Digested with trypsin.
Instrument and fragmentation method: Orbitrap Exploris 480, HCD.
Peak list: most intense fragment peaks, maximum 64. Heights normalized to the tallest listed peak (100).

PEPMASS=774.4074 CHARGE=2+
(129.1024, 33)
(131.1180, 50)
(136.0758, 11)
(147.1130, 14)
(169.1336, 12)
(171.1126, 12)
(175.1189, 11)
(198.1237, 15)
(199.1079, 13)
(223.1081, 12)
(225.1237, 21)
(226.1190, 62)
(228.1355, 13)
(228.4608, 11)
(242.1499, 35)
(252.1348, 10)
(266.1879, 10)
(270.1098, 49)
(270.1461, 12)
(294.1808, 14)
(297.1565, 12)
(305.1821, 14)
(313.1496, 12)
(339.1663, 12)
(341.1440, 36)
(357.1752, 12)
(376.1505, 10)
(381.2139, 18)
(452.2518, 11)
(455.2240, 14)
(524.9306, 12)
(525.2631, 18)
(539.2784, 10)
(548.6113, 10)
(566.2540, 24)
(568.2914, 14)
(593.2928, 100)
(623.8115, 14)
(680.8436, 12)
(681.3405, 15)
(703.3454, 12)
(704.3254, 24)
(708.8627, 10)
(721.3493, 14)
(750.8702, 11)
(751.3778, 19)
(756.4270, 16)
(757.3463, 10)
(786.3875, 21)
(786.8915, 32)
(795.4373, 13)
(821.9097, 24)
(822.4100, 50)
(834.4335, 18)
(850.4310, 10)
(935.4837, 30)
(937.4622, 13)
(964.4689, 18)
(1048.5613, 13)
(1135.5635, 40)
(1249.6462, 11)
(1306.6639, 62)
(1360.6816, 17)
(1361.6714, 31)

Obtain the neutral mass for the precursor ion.
It is 1546.800 Da, since (m/z − 1.00728) × 2 gives that value.

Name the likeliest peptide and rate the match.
{"LQGGGSLTLQPDYAK": 0.99}

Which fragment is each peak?
y1	147.1130
y3	381.2139
y5	593.2928
y6	721.3493
y7	834.4335
y8	935.4837
y9	1048.5613
y12	1249.6462
y13	1306.6639
b2	242.1499
y1-H2O	129.1024
y6-H2O	703.3454
y6-NH3	704.3254
y14-H2O^2	708.8627
b2-NH3	225.1237
b4-NH3	339.1663
internal QPD	341.1440
internal PDY	376.1505
imm Y	136.0758

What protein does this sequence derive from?
Protein shisa-8 (SHISA8, B8ZZ34), residues 244 to 258.

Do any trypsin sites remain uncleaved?
No, none.

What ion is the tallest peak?
m/z 593.2928: y5, the last 5 residues (PDYAK), charge 1+.